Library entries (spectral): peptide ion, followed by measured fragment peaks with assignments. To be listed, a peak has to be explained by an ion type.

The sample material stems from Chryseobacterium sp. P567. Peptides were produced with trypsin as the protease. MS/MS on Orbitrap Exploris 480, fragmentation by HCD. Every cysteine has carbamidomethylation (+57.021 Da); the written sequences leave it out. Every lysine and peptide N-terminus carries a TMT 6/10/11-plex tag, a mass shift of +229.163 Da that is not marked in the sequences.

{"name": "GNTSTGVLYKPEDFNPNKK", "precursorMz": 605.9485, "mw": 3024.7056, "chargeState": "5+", "productMz": [120.081,136.076,199.108,227.103,230.170,287.192,315.548,342.129,367.270,376.276,401.235,424.292,472.818,474.287,484.272,502.282,516.293,521.328,529.840,561.319,571.304,589.314,603.245,603.374,634.413,660.888,689.733,716.403,725.409,727.428,729.372,740.432,747.383,760.449,760.785,765.422,773.934,779.457,813.139,813.471,818.456,846.451,944.629,959.536,1546.857], "I": [10,33,6,7,80,8,5,12,5,15,20,8,99,9,10,36,8,39,23,5,19,22,5,43,35,22,82,5,10,69,7,19,99,7,12,10,100,33,11,17,13,49,20,10,5], "assignment": ["imm F","imm Y","internal PE-CO","internal PE","cleaved tag","b1+","y4+++","internal PED","y2++","y1+","b2+","y3++","y4++","a3+","b3-H2O+","b3+","y9+++","y5-NH3++","y5++","a4+","b4-H2O+","b4+","internal PEDFN","y6++","internal LYK","y7++","y11+++","y8-H2O++","y8++","y12+++","b6-H2O+","b10++","b6+","y13+++","y13+++ isotope","y9-NH3++","y9++","y14+++","y15+++","y15+++ isotope","a7+","b7+","y4+","b8+","y9+"]}
Estimated confidence: very strong